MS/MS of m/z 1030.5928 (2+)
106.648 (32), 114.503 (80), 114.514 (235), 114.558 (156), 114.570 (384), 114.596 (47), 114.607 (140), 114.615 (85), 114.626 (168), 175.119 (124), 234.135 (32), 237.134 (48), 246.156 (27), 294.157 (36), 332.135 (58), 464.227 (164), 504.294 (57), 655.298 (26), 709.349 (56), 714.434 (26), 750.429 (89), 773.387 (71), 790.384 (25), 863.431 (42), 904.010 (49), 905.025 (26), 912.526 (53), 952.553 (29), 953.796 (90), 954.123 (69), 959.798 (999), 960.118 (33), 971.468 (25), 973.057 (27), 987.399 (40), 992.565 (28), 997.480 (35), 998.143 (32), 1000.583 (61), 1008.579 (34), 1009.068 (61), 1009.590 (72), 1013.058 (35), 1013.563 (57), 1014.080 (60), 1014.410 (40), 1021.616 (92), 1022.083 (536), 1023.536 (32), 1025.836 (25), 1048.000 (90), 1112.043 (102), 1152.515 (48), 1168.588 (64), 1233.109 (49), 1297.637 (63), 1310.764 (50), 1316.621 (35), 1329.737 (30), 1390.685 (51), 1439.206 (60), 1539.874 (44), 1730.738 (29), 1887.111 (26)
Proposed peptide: VHGPIPLPTRIEKFSVNR, probability 90%
Modifications: none
Chemical formula: C94H154N28O24
Monoisotopic mass: 2059.1691 Da
Intensity explained: 21%
Bonds covered: 8 of 17
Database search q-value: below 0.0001
Protein's organism: Akkermansia muciniphila
Observed mass: 2059.171 Da
Order taken from the database: V1-H2, P4-I5, P6-L7, P8-T9, I11-E12, K13-N17
Ion assignments: 175.12 (y1) | 237.13 (b2) | 294.16 (b3) | 504.29 (b5) | 714.43 (b7) | 750.43 (y6) | 904.01 (y16-NH3^2) | 912.53 (b9) | 992.57 (y8) | 1022.08 (parent-NH3^2) | 1310.76 (b12) | 1329.74 (y11-NH3) | 1539.87 (y13-NH3)

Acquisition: The sample was taken from Akkermansia muciniphila ATCC BAA-835. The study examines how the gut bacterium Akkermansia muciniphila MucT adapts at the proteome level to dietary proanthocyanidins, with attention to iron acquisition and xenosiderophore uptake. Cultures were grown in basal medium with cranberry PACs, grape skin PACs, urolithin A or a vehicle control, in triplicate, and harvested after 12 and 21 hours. The sample: strain: MucT (ATCC BAA-835); material: cells; medium: basal medium; treatment: vehicle control; time: 21 h. Protease: trypsin. For these measurements the instrument was Orbitrap Exploris 480 and fragmentation was done by HCD.